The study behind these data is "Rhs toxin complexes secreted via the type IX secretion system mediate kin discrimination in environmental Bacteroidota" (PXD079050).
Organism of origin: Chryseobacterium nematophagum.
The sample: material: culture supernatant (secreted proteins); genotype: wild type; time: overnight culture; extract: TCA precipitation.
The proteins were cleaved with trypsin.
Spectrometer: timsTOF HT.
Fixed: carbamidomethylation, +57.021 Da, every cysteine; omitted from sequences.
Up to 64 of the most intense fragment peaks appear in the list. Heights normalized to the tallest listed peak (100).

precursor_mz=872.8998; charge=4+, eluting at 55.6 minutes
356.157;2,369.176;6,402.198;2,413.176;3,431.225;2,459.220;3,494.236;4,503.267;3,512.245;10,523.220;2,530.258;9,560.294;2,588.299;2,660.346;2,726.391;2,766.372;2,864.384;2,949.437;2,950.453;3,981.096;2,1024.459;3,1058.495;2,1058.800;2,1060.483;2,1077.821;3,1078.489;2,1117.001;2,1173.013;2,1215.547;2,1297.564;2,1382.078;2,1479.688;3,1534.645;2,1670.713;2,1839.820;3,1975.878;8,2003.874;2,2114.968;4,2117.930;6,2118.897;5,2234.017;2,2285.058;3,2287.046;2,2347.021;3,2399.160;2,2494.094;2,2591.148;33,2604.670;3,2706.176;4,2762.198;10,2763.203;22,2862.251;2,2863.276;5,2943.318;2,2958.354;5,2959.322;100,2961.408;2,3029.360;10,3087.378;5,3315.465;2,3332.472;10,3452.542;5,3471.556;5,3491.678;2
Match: no reliable match
Observed mass: 3487.570 Da